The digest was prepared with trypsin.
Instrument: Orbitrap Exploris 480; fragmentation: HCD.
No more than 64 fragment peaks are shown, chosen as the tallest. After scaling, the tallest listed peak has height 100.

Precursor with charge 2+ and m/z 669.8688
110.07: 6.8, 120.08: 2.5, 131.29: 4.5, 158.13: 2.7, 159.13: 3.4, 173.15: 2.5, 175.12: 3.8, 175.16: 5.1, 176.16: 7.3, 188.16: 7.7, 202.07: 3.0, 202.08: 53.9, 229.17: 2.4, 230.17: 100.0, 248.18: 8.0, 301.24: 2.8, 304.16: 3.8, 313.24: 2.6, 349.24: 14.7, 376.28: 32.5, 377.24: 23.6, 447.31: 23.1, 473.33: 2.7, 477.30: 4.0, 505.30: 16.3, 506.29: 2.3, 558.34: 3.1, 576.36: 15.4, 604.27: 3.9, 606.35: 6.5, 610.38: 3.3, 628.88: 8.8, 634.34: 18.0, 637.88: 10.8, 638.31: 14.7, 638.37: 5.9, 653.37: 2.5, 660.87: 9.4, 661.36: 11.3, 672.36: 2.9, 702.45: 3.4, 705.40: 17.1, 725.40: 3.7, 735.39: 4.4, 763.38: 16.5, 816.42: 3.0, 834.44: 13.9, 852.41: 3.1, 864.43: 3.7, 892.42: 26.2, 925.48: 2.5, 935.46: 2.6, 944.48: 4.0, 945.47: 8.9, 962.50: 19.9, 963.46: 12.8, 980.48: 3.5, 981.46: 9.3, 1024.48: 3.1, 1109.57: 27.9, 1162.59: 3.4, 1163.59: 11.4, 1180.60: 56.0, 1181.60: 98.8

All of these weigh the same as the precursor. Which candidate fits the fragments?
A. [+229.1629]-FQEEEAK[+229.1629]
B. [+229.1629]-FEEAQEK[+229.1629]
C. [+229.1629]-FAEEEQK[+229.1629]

The peptide is [+229.1629]-FQEEEAK[+229.1629] (A). Looking at matched b and y ions, we get 12 for A, 5 for B and 4 for C.

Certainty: 99%
Explained peaks: 230.17 is intact tag; 376.28 is y1; 892.42 is b5; 377.24 is b1; 447.31 is y2; 962.50 is y6; 634.34 is b3; 705.40 is y4; 763.38 is b4; 505.30 is b2; 576.36 is y3; 349.24 is a1; 834.44 is y5; 963.46 is b6; 661.36 is p-NH3++; 660.87 is p-H2O++; 945.47 is y6-NH3; 606.35 is a3; 735.39 is a4; 477.30 is a2; 944.48 is y6-H2O; 864.43 is a5; 558.34 is y3-H2O; 816.42 is y5-H2O; 935.46 is a6; 120.08 is immonium F